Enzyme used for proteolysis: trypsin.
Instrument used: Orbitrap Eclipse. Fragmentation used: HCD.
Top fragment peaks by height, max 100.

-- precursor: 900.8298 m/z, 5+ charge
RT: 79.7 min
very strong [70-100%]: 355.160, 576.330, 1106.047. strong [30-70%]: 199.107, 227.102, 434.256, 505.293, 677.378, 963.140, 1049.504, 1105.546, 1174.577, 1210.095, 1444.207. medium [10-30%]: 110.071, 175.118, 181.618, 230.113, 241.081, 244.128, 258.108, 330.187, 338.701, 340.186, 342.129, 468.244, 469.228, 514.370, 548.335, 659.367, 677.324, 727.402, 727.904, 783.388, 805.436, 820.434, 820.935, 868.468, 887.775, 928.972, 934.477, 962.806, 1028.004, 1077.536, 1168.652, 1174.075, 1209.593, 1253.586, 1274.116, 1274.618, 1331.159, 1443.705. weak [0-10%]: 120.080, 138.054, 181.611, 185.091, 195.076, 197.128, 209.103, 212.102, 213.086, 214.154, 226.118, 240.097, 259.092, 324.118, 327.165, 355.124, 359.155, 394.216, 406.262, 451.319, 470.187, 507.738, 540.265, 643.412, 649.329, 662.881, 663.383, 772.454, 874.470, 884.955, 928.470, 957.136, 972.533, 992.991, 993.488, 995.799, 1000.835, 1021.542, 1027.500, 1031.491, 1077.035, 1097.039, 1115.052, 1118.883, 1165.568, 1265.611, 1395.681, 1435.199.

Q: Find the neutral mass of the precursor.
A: 4499.113 Da, obtained as 5 × (m/z − 1.00728).

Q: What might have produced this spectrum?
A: (+304.21)-EAATQEDPEQLPELEAHGVS(+79.97)ESEGEERPVAEEEILLR
Posterior probability: 95%

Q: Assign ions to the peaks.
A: immonium H = 110.071; y1 = 175.118; int(AAT-H2O) = 226.118; int(AAT) = 244.128; int(EDP-H2O) = 324.118; int(LPE) = 340.186; int(EDP) = 342.129; int(PEQ) = 355.160; int(TQE) = 359.155; a1 = 406.262; b1 = 434.256; int(PEQL) = 468.244; int(PELE) = 469.228; int(QEDP) = 470.187; b2 = 505.293; y4 = 514.370; int(PELEA) = 540.265; a3 = 548.335; b3 = 576.330; y5 = 643.412; b4-H2O = 659.367; y11++ = 662.881; y11++ M+1 = 663.383; int(PELEAH) = 677.324; b4 = 677.378; y12++ = 727.402; y12++ M+1 = 727.904; y6 = 772.454; b5 = 805.436; y14++ = 820.434; y14++ M+1 = 820.935; y15++ = 884.955; y16++ = 928.470; y16++ M+1 = 928.972; b6 = 934.477; y8 = 972.533; y17++ = 992.991; y17++ M+1 = 993.488; y18-H3PO4++ = 1027.500; y18-H3PO4++ M+1 = 1028.004; b7-H2O = 1031.491; b7 = 1049.504; y19-H3PO4++ = 1077.035; y19-H3PO4++ M+1 = 1077.536; b17++ = 1097.039; y20-H3PO4++ = 1105.546; y20-H3PO4++ M+1 = 1106.047; y10 = 1168.652; y21-H3PO4++ = 1174.075; y21-H3PO4++ M+1 = 1174.577; b20-H3PO4++ = 1209.593; b20-H3PO4++ M+1 = 1210.095; b21-H3PO4++ = 1274.116; b21-H3PO4++ M+1 = 1274.618; y26-H3PO4++ = 1443.705

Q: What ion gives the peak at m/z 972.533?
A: The ion at m/z 972.533 is y8, corresponding to the last 8 residues (AEEEILLR), charge 1+.